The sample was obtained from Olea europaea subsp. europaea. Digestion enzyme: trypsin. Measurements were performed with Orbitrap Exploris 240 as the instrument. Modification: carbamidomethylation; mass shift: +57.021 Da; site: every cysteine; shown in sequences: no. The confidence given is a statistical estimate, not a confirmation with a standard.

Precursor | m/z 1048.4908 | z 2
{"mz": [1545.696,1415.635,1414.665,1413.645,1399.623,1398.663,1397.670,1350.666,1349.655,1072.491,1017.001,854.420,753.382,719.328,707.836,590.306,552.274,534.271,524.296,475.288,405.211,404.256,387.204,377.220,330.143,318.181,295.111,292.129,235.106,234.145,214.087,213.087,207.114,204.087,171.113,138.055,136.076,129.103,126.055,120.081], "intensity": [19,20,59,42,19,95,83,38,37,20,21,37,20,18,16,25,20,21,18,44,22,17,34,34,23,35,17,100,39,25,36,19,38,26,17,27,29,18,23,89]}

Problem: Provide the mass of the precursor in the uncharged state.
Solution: In daltons, 2094.967, from (m/z − 1.00728) × 2.

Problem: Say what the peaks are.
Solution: immonium F (120.08) | y(1)-H2O+ (129.10) | immonium Y (136.08) | int(GL) (171.11) | a(2)+ (207.11) | int(PD) (213.09) | y(2)+ (234.15) | b(2)+ (235.11) | b(3)+ (292.13) | int(FM[+15.9949]) (295.11) | int(FGL) (318.18) | a(4)+ (377.22) | b(4)-H2O+ (387.20) | y(4)+ (404.26) | b(4)+ (405.21) | y(5)+ (475.29) | b(5)-H2O+ (534.27) | b(5)+ (552.27) | y(6)+ (590.31) | y(7)+ (753.38) | y(8)+ (854.42) | y(10)+ (1072.49) | y(13)+ (1397.67) | y(13)+ iso1 (1398.66)

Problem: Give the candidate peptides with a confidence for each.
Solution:
- SFGLFM[+15.9949]PDLSMTYDAGLSK: strong

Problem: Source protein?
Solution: Glucan endo-1,3-beta-D-glucosidase-like (OLEA9_A058601, A0A8S0SWT7), residues 33 to 51.

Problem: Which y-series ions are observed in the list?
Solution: y2, y4, y5, y6, y7, y8, y10 and y13.

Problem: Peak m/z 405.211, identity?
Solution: The signal at m/z 405.211 corresponds to b(4)+, namely the first 4 residues (SFGL), charge 1+.